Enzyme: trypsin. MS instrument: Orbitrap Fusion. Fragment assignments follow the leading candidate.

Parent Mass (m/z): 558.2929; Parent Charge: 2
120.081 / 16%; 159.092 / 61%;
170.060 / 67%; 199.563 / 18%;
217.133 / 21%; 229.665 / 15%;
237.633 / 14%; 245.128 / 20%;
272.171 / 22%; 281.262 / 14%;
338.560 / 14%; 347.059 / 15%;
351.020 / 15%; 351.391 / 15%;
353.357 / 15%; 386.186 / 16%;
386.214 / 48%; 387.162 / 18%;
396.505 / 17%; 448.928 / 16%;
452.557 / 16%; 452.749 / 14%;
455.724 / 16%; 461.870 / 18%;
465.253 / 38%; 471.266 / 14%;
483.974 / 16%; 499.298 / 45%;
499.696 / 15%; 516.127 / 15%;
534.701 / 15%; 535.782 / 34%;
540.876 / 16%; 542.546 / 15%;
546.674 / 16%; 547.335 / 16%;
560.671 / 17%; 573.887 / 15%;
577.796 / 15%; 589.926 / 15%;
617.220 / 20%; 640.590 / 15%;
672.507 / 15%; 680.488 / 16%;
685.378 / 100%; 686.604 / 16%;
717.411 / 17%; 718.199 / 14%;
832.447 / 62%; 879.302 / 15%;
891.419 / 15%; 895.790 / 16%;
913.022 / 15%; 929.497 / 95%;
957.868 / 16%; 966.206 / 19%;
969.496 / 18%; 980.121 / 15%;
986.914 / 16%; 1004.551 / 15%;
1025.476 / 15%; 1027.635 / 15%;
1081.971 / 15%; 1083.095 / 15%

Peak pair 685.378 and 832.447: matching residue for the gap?
Gap 147.069: phenylalanine (F), residue mass 147.068.

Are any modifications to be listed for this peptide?
No, none.

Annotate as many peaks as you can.
m/z 120.081: F immonium
m/z 159.092: W immonium
m/z 272.171: y2
m/z 386.214: y3
m/z 465.253: y7^2+
m/z 499.298: y4
m/z 685.378: y5
m/z 832.447: y6
m/z 929.497: y7

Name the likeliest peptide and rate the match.
WPFWLNPR
Estimated probability: 99%

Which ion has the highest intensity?
The peak at m/z 685.378 is y5: the last 5 residues (WLNPR), charge 1+.